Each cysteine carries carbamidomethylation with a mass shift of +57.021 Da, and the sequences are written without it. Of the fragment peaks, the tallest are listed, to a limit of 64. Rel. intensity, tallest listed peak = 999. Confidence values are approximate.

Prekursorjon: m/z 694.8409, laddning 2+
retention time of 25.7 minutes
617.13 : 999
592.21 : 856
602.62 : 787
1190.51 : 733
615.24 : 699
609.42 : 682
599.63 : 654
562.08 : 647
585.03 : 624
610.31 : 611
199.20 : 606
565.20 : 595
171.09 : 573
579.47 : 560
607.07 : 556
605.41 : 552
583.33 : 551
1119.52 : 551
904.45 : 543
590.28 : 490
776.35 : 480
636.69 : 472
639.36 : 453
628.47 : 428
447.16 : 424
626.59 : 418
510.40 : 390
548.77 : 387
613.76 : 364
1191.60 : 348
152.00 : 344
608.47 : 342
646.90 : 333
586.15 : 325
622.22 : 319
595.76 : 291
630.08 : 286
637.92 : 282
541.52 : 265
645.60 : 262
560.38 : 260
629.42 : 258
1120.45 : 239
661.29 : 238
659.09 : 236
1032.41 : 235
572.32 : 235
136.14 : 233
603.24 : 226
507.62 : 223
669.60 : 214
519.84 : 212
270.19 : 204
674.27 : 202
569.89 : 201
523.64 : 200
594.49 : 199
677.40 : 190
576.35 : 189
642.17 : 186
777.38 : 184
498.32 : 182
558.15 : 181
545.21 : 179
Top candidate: VVASQQDVDAGSGR (0.99)
Modifications: none
Calculated monoisotopic mass: 1387.6692 Da
Precursor error: -1.4 ppm
Precursor neutral mass: 1387.667 Da
Stretches of unproven order: V8-D9, A10-R14
What each peak is: 171.09 (a2), 199.20 (b2), 270.19 (b3), 447.16 (y5), 545.21 (y6-17), 560.38 (y11(2+)), 595.76 (y12(2+)), 645.60 (y13(2+)), 661.29 (y7), 776.35 (y8), 777.38 (y8+i), 904.45 (y9), 1032.41 (y10), 1119.52 (y11), 1120.45 (y11+i), 1190.51 (y12), 1191.60 (y12+i)

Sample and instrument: Proteins were proteolysed with trypsin. Measured on Orbitrap Fusion (HCD). MS2 resolution: low (0.5 m/z tolerance).